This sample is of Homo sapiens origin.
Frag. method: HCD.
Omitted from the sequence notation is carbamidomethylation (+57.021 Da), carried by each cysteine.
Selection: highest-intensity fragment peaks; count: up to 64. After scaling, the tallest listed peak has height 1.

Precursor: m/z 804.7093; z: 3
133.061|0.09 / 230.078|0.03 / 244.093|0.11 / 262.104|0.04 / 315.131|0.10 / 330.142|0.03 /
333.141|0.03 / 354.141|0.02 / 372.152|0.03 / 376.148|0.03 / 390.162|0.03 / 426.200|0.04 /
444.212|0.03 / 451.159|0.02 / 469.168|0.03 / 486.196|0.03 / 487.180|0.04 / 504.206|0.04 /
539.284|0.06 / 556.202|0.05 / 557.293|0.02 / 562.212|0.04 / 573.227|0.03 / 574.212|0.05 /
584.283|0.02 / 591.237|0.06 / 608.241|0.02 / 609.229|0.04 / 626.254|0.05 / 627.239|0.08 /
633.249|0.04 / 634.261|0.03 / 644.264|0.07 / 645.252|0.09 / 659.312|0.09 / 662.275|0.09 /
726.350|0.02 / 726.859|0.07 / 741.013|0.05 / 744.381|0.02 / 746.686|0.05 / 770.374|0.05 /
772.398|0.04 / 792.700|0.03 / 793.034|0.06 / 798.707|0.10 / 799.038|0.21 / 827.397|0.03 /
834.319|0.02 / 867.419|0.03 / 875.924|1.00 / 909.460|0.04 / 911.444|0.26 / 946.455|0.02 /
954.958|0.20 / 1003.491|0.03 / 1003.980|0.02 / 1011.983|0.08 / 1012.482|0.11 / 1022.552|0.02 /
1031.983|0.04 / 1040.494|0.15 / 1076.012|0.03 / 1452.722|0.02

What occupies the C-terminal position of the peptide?
Arginine (R)

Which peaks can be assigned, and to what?
659.312 [y6]; 772.398 [y7 +I]; 909.460 [y8 +H]; 1452.722 [y13]; 726.859 [y13(2+)]; 770.374 [y14(2+) +S]; 827.397 [y15(2+) +N]; 875.924 [y16(2+) +P]; 911.444 [y17(2+) +A]; 954.958 [y18(2+) +S]; 1011.983 [y19(2+) +N]; 1040.494 [y20(2+) +G]; 1076.012 [y21(2+) +A]; 746.686 [y22(3+) +S]; 262.104 [b3 +SSS]; 333.141 [b4 +A]; 390.162 [b5 +G]; 504.206 [b6 +N]; 591.237 [b7 +S]; 662.275 [b8 +A]; 584.283 [y5-18]; 867.419 [y16-17(2+)]; 946.455 [y18-17(2+)]; 1031.983 [y20-17(2+)]; 244.093 [b3-18]; 315.131 [b4-18]; 372.152 [b5-18]; 486.196 [b6-18]; 487.180 [b6-17]; 573.227 [b7-18]; 574.212 [b7-17]; 644.264 [b8-18]; 645.252 [b8-17]; 798.707 [parent-18(3+)]; 799.038 [parent-17(3+)]; 330.142 [internal SAGN]; 1012.482 [y19(2+) M+1]

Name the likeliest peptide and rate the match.
SSSAGNSAPNSPMAMLHIGSNPER (confident, 99%)
Probably mixed in: DNLTLWTSDTQGDEAEAGEGGEN, charge 3, m/z 803.67; its peaks: 133.061 [y1]; 230.078 [b2]; 376.148 [y4]; 444.212 [b4]; 557.293 [b5]; 562.212 [y6]; 633.249 [y7]